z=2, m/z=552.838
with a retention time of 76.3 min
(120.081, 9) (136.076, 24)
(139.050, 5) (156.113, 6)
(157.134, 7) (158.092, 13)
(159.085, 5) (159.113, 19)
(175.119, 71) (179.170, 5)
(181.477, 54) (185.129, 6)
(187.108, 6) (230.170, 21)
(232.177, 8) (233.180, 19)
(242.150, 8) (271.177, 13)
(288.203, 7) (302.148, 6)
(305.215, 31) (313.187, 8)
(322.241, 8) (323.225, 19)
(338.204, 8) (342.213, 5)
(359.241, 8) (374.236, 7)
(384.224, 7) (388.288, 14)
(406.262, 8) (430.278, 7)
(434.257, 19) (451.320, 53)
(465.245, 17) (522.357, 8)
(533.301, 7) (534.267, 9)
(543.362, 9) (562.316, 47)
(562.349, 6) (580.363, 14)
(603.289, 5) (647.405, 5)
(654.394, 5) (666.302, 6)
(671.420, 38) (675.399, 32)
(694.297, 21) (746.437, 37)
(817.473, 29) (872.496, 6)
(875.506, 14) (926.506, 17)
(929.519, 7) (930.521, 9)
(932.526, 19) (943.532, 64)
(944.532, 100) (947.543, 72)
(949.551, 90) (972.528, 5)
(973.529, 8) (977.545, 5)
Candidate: (tmtpro)-EQLAALR
Probability: 0.99
Mods: a TMTpro tag on the N-terminus; Calculated mass: 1103.6623 Da; Intensity explained: 32%; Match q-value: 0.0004; Protein: ATPase inhibitor, mitochondrial (Atp5if1, O35143); Location: 65-71; Measured neutral mass: 1103.661 Da
Assignments:
m/z 175.119: y1
m/z 288.203: y2
m/z 359.241: y3
m/z 430.278: y4
m/z 543.362: y5
m/z 671.420: y6
m/z 434.257: b1
m/z 562.316: b2
m/z 675.399: b3
m/z 746.437: b4
m/z 817.473: b5
m/z 158.092: y1-NH3
m/z 271.177: y2-NH3
m/z 342.213: y3-NH3
m/z 654.394: y6-NH3
m/z 406.262: a1
m/z 647.405: a3
m/z 313.187: internal-QLA
m/z 384.224: internal-QLAA
m/z 305.215: intact tag

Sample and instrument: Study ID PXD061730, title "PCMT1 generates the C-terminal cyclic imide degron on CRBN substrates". Species in the dataset: Homo sapiens and Mus musculus. Conditions of this sample: run type: fraction series; material: hippocampus; tmt channels: wild type and Crbn knockout mice (4 each); fraction: 7. The sample was digested using trypsin. Fragmentation was carried out by HCD, with Orbitrap Eclipse as the instrument.